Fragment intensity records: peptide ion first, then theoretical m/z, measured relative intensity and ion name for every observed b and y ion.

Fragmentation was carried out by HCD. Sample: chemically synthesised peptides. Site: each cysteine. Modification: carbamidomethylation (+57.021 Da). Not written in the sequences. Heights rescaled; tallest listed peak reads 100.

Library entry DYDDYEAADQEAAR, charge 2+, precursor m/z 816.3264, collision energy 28
175.12 8 y1
246.16 10 y2
279.10 41 b2
317.19 12 y3
394.12 35 b3
446.24 9 y4
509.15 38 b4
574.29 26 y5
672.21 10 b5
689.32 43 y6
760.36 67 y7
801.26 8 b6
831.40 100 y8
872.29 5 b7
960.44 74 y9
1123.50 28 y10
1238.53 18 y11
1353.56 19 y12

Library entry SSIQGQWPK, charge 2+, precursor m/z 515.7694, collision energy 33
147.11 21 y1
175.07 22 b2
244.17 91 y2
288.16 5 b3
416.21 2 b4
428.74 5 y7^2+
430.24 37 y3
473.24 2 b5
558.30 5 y4
601.29 1 b6
615.32 100 y5
743.38 87 y6
856.47 21 y7
943.50 3 y8

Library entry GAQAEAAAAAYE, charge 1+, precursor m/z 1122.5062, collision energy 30
129.07 7 b2
257.12 18 b3
328.16 45 b4
457.20 44 b5
524.24 13 y5
528.24 72 b6
599.28 96 b7
670.32 100 b8
741.35 59 b9

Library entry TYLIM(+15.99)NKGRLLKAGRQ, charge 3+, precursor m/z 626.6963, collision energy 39
147.08 36 y1
265.12 100 b2
360.20 8 y3
378.20 15 b3
431.24 15 y4
499.81 8 y9^2+
559.33 16 y5
563.86 8 y10^2+
620.88 20 y11^2+
672.42 11 y6
694.40 12 y12^2+
750.94 5 y13^2+
785.50 9 y7

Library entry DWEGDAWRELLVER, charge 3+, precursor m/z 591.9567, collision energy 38
175.12 42 y1
302.11 21 b2
304.16 7 y2
403.23 10 y3
431.16 1 b3
457.77 5 y7^2+
516.31 13 y4
550.81 7 y8^2+
586.33 82 y9^2+
629.40 11 y5
643.85 8 y10^2+
672.36 79 y11^2+
736.88 100 y12^2+
758.44 16 y6

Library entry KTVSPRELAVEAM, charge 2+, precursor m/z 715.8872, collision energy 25
150.06 18 y1
221.10 24 y2
230.15 6 b2
329.22 5 b3
350.14 8 y3
416.25 3 b4
449.21 3 y4
491.79 10 b9^2+
541.32 31 b10^2+
605.84 94 b11^2+
633.33 2 y6
641.36 100 b12^2+
911.53 5 b8
982.57 13 b9
1015.52 8 y9
1081.64 22 b10
1102.56 12 y10
1201.62 13 y11
1210.68 17 b11
1281.72 5 b12
1302.67 15 y12

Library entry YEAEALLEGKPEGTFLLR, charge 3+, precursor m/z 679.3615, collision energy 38
175.12 17 y1
288.20 3 y2
293.11 43 b2
364.15 10 b3
401.29 3 y3
466.76 8 y8^2+
493.19 2 b4
530.81 3 y9^2+
548.36 3 y4
559.32 2 y10^2+
623.84 2 y11^2+
649.40 2 y5
680.39 3 y12^2+
706.42 21 y6
736.93 2 y13^2+
772.45 2 y14^2+
835.47 8 y7
872.49 3 y16^2+
932.52 100 y8
1060.61 6 y9
1117.64 25 y10
1246.68 18 y11
1359.76 10 y12
1472.85 1 y13

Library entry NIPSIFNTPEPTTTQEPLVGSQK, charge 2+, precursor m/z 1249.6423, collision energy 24
228.13 5 b2
275.17 1 y2
325.19 1 b3
362.20 2 y3
412.22 2 b4
419.22 21 y4
518.29 4 y5
525.30 3 b5
631.38 1 y6
672.37 7 b6
728.43 23 y7
786.41 4 b7
806.41 3 y15^2+
856.94 2 y16^2+
857.47 5 y8
887.46 19 b8
985.53 3 y9
987.49 3 y18^2+
1044.04 1 y19^2+
1086.58 4 y10
1113.56 5 b10
1136.08 100 y21^2+
1187.63 3 y11
1192.62 2 y22^2+
1385.73 16 y13
1514.77 1 y14
1611.82 38 y15
1712.87 7 y16
1770.85 4 b16
1826.91 6 y17
1973.98 5 y18

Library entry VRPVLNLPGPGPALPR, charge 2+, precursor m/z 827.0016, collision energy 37
175.12 18 y1
256.18 64 b2
272.17 36 y2
385.26 5 y3
553.35 9 y5
565.38 5 b5
679.42 18 b6
707.42 14 y7
777.47 9 y15^2+
792.51 36 b7
861.49 100 y9
946.58 18 b9
974.58 18 y10
1088.62 23 y11
1100.66 23 b11
1201.71 18 y12
1268.75 9 b13
1381.83 14 b14
1397.83 86 y14

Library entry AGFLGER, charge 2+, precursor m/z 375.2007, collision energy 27
129.07 8 b2
175.12 14 y1
237.64 2 y4^2+
276.13 20 b3
304.16 3 y2
311.17 4 y5^2+
361.18 100 y3
474.27 86 y4
621.34 25 y5
678.36 35 y6

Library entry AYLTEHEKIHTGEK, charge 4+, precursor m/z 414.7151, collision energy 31
147.11 17 y1
235.11 19 b2
276.16 4 y2
286.15 11 y5^2+
333.18 15 y3
342.69 3 y6^2+
360.19 11 y9^3+
403.21 4 y10^3+
406.73 3 y7^2+
434.22 32 y4
436.89 40 y11^3+
471.26 5 y8^2+
474.58 51 y12^3+
528.94 6 y13^3+
539.79 75 y9^2+
571.28 22 y5
604.31 26 y10^2+
654.83 100 y11^2+
684.37 14 y6
711.37 19 y12^2+
812.46 14 y7
941.51 16 y8
1078.56 3 y9